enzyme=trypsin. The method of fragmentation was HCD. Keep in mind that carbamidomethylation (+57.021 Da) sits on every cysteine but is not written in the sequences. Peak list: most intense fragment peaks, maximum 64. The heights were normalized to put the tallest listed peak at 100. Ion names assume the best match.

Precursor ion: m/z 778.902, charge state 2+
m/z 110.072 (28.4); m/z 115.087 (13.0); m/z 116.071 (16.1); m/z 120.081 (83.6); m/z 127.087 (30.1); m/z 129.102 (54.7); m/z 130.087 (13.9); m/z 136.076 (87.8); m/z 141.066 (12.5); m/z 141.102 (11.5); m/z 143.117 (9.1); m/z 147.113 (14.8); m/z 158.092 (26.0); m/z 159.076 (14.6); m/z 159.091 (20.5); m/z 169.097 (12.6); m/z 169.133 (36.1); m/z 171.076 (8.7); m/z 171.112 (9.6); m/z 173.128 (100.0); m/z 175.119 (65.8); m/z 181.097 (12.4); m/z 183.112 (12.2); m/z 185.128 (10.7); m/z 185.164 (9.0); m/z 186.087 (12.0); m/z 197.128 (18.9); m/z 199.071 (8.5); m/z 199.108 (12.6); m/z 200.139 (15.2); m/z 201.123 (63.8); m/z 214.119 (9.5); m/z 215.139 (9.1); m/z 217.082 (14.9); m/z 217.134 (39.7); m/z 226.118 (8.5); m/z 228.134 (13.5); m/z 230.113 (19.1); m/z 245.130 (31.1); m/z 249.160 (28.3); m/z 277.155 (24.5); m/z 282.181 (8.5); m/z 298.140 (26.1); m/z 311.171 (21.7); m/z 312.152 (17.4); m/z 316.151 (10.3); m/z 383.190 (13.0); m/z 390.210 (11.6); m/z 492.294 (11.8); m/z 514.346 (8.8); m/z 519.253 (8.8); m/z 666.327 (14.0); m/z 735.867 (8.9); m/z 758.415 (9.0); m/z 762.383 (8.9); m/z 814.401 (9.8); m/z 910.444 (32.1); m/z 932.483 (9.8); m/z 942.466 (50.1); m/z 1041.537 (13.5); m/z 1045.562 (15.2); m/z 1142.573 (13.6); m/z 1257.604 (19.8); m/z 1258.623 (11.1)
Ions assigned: 175.12 = y1, 492.29 = y4, 390.21 = y7^2+, 942.47 = y8, 1041.54 = y9, 1142.57 = y10, 1257.60 = y11, 201.12 = b2, 158.09 = y1-NH3, 762.38 = y7-NH3, 183.11 = b2-H2O, 282.18 = b3-H2O, 173.13 = a2, 141.07 = internal GT-H2O, 143.12 = internal LG-CO, 159.08 = internal GT, 171.11 = internal LG, 199.07 = internal DT-H2O, 217.08 = internal DT, 298.14 = internal VDT-H2O, 316.15 = internal VDT, 120.08 = imm(F), 136.08 = imm(Y)
Match: SLVDTVYGTELGFR (near certain, 99%)
Mods: none | Formula: C70H109N17O23 | Calculated mass: 1555.7882 Da | Matched intensity: 49% | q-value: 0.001